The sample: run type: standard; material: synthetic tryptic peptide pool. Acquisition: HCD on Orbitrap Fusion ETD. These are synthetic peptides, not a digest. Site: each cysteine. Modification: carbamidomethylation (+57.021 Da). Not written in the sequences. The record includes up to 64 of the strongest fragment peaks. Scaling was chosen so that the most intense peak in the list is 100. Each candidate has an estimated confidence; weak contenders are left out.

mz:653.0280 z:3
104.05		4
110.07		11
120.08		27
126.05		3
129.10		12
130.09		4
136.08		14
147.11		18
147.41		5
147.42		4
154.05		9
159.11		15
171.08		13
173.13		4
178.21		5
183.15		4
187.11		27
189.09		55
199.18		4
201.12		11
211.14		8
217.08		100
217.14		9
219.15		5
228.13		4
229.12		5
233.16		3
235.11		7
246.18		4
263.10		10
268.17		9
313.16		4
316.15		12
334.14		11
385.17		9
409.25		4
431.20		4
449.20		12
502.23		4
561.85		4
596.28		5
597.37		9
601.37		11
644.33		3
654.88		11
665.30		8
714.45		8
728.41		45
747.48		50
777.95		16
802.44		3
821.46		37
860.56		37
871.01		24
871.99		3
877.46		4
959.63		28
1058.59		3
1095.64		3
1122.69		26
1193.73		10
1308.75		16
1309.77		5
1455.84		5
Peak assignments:
* 147.11 = y1 +K
* 246.18 = y2 +V
* 409.25 = y3 +Y
* 747.48 = y6 +PKL
* 860.56 = y7 +L
* 959.63 = y8 +V
* 1122.69 = y9 +Y
* 561.85 = y9++
* 1193.73 = y10 +A
* 597.37 = y10++
* 1308.75 = y11 +D
* 654.88 = y11++
* 1455.84 = y12 +F
* 728.41 = y12++
* 777.95 = y13++ +V
* 821.46 = y14++ +S
* 871.01 = y15++ +V
* 217.08 = b2 +SE
* 316.15 = b3 +V
* 129.10 = y1-H2O
* 130.09 = y1-NH3
* 385.17 = b4-H2O
* 189.09 = a2
* 159.11 = VS-CO internal
* 183.15 = LP-CO internal
* 187.11 = VS internal
* 201.12 = EV-CO internal
* 211.14 = LP internal
* 229.12 = EV internal
* 235.11 = AY internal
* 263.10 = FD internal
* 334.14 = FDA internal
* 449.20 = SVFD internal
* 601.37 = PKLYV internal
* 120.08 = F immonium
* 136.08 = Y immonium
Hits:
1) SEVSVFDAYVLPKLYVK, near certain
Elemental formula: C94H145N19O26
Calculated monoisotopic mass: 1956.0608 Da
Error: +0.7 ppm
Precursor neutral mass: 1956.062 Da
Order taken from the database: S1-E2, P12-L14